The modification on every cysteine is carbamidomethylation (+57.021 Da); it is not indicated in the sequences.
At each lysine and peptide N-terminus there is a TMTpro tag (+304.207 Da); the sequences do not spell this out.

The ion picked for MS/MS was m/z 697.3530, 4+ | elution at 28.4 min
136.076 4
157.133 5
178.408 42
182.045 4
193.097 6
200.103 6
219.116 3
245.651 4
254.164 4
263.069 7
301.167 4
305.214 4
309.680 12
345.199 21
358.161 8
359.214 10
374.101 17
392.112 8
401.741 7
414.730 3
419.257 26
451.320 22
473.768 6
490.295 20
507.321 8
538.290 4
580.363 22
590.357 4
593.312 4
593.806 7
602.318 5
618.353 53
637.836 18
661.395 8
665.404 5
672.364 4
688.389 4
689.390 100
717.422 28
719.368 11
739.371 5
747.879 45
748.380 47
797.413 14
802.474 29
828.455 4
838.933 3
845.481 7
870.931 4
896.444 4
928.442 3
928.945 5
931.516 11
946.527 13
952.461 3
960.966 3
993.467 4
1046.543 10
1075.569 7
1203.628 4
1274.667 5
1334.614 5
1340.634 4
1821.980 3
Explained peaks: [(451.320, "y1 +K"), (580.363, "y2 +E"), (717.422, "y3 +H"), (359.214, "y3^2+"), (845.481, "y4 +Q"), (946.527, "y5 +T"), (473.768, "y5^2+"), (1075.569, "y6 +E"), (538.290, "y6^2+"), (1203.628, "y7 +Q"), (602.318, "y7^2+"), (1274.667, "y8 +A"), (637.836, "y8^2+"), (719.368, "y9^2+ +Y"), (747.879, "y10^2+ +G"), (797.413, "y11^2+ +V"), (870.931, "y12^2+ +M[+15.9949]"), (928.442, "y13^2+ +D"), (419.257, "b1 +N"), (490.295, "b2 +A"), (618.353, "b3 +Q"), (689.390, "b4 +A"), (802.474, "b5 +I"), (931.516, "b6 +E"), (1046.543, "b7 +D"), (828.455, "y4-NH3"), (414.730, "y4-NH3^2+"), (593.312, "y7-H2O^2+"), (593.806, "y7-NH3^2+"), (739.371, "y10-NH3^2+"), (838.933, "y12-CH4SO^2+"), (896.444, "y13-CH4SO^2+"), (672.364, "b4-NH3"), (590.357, "a3"), (661.395, "a4"), (200.103, "int(AQ)"), (263.069, "int(DM[+15.9949])"), (358.161, "int(IED)"), (374.101, "int(EDM[+15.9949]-H2O)"), (392.112, "int(EDM[+15.9949])"), (136.076, "imm Y"), (305.214, "tag ion"), (748.380, "y10^2+ isotope"), (928.945, "y13^2+ isotope")]
Hits:
1) NAQAIEDM[+15.9949]VGYAQETQHEK - 0.99
Modifications: oxidation on M8
Formula: C106[13C]14H190N28[15N]4O41S
Calculated monoisotopic mass: 2785.3838 Da
Precursor error: -0.3 ppm
Share of listed intensity explained: 81%
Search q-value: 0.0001
Protein match: 26S proteasome non-ATPase regulatory subunit 1 (PSMD1, Q99460)
Taxon: Homo sapiens

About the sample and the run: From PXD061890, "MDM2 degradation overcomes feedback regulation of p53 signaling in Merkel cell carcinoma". The biological material was derived from Homo sapiens. The proteins had been digested by trypsin. Recorded with HCD fragmentation (instrument: Orbitrap Fusion Lumos).